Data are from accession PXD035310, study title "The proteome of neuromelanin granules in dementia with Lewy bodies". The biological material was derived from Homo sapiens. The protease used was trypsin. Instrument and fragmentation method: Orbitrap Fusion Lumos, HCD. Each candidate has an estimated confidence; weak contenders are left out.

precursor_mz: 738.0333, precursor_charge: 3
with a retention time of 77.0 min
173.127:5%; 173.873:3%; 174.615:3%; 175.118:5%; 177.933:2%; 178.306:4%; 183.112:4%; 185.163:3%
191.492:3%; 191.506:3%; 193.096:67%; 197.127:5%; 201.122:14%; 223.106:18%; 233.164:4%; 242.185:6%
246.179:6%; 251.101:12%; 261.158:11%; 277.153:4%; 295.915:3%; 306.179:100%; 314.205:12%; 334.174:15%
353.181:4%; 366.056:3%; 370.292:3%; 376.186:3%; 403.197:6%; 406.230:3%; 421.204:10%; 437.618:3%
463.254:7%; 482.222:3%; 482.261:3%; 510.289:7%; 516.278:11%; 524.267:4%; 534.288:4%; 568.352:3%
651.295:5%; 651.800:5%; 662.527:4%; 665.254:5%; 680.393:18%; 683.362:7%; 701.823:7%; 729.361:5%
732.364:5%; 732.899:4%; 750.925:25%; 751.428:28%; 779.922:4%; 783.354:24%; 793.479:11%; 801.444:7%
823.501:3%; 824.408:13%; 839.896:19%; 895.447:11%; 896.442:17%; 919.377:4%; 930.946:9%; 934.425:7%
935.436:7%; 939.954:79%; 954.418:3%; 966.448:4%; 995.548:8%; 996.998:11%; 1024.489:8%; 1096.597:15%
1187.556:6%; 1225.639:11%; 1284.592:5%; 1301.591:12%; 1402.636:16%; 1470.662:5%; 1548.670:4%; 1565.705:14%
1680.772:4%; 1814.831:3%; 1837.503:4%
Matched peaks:
173.127	internal IS-28
183.112	internal IS-18
193.096	a1
201.122	internal IS
246.179	y2
277.153	internal IY
306.179	a2
314.205	internal ISL
334.174	b2
403.197	b3-18
421.204	b3
516.278	b4-18
524.267	y4
534.288	b4
651.295	y11(2+)
651.800	y11(2+) iso1
701.823	y12(2+)
783.354	y13(2+)
824.408	y7
839.896	y14(2+)
895.447	y8
896.442	y15(2+)
930.946	y16-18(2+)
939.954	y16(2+)
1024.489	y9
1187.556	y10
1301.591	y11
1402.636	y12
1548.670	y13-17
1565.705	y13
Rank 1: [+57.0215]-YISLIYTNYEAGKDDYVK
Posterior probability: 0.55